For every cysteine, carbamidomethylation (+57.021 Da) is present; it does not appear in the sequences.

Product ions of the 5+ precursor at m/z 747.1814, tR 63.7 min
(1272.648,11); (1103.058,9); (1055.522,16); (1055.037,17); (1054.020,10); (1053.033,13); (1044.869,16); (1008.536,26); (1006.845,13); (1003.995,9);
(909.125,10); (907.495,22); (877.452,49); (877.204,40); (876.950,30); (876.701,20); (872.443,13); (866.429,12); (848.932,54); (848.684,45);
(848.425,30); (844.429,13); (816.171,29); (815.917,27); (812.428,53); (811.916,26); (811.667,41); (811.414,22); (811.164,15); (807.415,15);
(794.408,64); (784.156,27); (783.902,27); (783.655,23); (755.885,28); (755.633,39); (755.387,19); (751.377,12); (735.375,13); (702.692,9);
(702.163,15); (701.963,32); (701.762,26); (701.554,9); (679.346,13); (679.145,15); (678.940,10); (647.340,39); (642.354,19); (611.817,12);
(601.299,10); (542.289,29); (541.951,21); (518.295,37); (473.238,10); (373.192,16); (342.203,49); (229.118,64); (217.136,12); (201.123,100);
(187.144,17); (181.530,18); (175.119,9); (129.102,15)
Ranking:
  DILMQIGKQEDEKVVNMHPQDFKTLFETIER - 99%
Calculated mass: 3730.8699 Da
Error: +0.2 ppm
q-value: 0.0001
Source protein: Dimethyladenosine transferase 2, mitochondrial (TFB2M, Q9H5Q4)
Precursor neutral mass: 3730.871 Da
Explained peaks:
| m/z | ion |
|---|---|
| 175.119 | y1 |
| 201.123 | a2 |
| 229.118 | b2 |
| 342.203 | b3 |
| 373.192 | LMQ internal |
| 473.238 | b4 |
| 518.295 | y4 |
| 541.951 | y13+++ |
| 542.289 | y13+++ 13C |
| 601.299 | b5 |
| 642.354 | y10++ |
| 647.340 | y5 |
| 678.940 | y28^5 |
| 679.145 | y28^5 13C |
| 679.346 | y28^5 13C2 |
| 735.375 | y18+++ |
| 755.387 | y12-NH3++ |
| 755.885 | b13-H2O++ |
| 794.408 | y6 |
| 812.428 | y13++ |
| 872.443 | y14-NH3++ |
| 907.495 | y7 |
| 1006.845 | y25+++ |
| 1008.536 | y8 |
| 1053.033 | y17++ |
| 1055.037 | b18++ |

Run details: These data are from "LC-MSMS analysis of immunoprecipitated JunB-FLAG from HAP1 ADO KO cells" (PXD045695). Sampled organism(s): Homo sapiens. Experimental condition: strain: HAP1; material: cells; genotype: ADO knockout, transfected with JUNB-FLAG plasmid; health: chronic myelogenous leukemia derived cell line; treatment: non-targeting control siRNA; dose: 25 nM siRNA; medium: IMDM; extract: JUNB-FLAG immunoprecipitation (Flag-Trap), Arg-C digest. Recorded with HCD fragmentation (instrument: Orbitrap Eclipse).